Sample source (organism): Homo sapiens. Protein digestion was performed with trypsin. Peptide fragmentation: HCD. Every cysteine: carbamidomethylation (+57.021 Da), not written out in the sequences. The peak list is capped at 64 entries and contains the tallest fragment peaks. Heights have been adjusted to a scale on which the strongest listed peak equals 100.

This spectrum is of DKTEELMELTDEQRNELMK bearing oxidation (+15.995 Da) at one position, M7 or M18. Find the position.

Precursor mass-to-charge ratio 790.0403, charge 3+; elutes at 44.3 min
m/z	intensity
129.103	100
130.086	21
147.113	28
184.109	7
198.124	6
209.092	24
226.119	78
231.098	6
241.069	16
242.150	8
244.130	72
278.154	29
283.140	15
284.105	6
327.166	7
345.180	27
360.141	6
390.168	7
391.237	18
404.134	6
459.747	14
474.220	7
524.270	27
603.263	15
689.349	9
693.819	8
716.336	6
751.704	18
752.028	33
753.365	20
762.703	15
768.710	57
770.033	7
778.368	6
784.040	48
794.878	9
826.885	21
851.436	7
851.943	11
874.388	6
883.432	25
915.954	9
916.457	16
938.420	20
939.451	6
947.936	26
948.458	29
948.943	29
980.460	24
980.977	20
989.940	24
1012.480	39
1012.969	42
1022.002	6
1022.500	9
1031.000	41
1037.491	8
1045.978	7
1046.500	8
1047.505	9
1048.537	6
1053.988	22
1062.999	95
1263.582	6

M7 is the site: DKTEELM(ox)ELTDEQRNELMK. y2 at 278.154, y8^2 at 524.270 and y12^2 at 753.365 can be matched with the modification on M7, but not with it on M18.

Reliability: confident
Identified fragments: 147.11: y1, 278.15: y2, 391.24: y3, 459.75: y7^2, 1047.51: y8, 524.27: y8^2, 1263.58: y10, 753.37: y12^2, 826.89: y13^2, 883.43: y14^2, 947.94: y15^2, 1012.48: y16^2, 1063.00: y17^2, 244.13: b2, 345.18: b3, 474.22: b4, 603.26: b5, 716.34: b6, 1045.98: b17^2, 129.10: y1-18, 130.09: y1-17, 915.95: y15-64^2, 939.45: y15-17^2, 1031.00: y17-64^2, 1053.99: y17-18^2, 226.12: b2-18, 327.17: b3-18, 768.71: prec-64^3, 784.04: prec-18^3, 231.10: internal TE, 360.14: internal TEE, 390.17: internal ELM(ox), 916.46: y15-64^2 13C